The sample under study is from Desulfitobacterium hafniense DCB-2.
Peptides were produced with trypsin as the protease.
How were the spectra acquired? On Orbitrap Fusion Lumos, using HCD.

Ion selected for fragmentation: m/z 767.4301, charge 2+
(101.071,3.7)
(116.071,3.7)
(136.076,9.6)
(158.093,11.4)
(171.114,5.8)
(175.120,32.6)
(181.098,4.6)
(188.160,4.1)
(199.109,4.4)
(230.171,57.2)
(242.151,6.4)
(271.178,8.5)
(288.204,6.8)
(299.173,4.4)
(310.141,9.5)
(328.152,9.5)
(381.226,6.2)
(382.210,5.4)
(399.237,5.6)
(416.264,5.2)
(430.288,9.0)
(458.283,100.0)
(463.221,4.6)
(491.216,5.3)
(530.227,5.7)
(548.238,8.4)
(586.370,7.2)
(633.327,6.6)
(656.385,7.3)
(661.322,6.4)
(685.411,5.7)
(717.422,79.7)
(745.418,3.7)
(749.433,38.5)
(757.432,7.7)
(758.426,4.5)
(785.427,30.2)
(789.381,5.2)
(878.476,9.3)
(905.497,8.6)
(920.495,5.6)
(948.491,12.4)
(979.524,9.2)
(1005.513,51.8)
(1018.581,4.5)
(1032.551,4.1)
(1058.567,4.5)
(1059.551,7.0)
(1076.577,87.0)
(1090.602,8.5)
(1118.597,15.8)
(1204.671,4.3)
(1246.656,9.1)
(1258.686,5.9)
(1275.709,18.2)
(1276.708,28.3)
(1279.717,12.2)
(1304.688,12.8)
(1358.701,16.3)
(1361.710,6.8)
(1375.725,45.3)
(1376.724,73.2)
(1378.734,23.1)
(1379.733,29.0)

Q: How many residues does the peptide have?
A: The peptide has 10 residues.

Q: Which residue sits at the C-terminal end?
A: R = arginine.

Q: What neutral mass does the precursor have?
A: 1532.846 Da, i.e. (m/z − 1.00728) × 2.

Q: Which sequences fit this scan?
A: [TMT6plex]-K[Succinyl]PTEYGIQLR
P(correct): 90%

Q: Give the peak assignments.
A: 458.283: b(1) | 1076.577: y(9) | 230.171: tag ion | 1005.513: b(6) | 749.433: y(6) | 175.120: y(1) | 785.427: b(4) | 1118.597: b(7) | 948.491: b(5) | 158.093: y(1)-NH3 | 136.076: imm(Y) | 310.141: internal PTE-H2O | 328.152: internal PTE | 878.476: y(7) | 979.524: y(8) | 1246.656: b(8) | 430.288: a(1) | 1090.602: a(7) | 271.178: y(2)-NH3 | 548.238: internal PTEYG | 757.432: a(4) | 656.385: b(3) | 586.370: y(5) | 1059.551: y(9)-NH3 | 288.204: y(2) | 242.151: internal IQ | 661.322: internal PTEYGI | 171.114: internal GI | 399.237: y(3)-NH3 | 920.495: a(5) | 491.216: internal PTEY | 416.264: y(3) | 181.098: internal PT-H2O | 463.221: internal EYGI | 1058.567: y(9)-H2O | 758.426: precursor-H2O(2+) | 299.173: internal GIQ | 199.109: internal PT | 101.071: imm(Q)

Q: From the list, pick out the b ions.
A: b1, b3, b4, b5, b6, b7 and b8.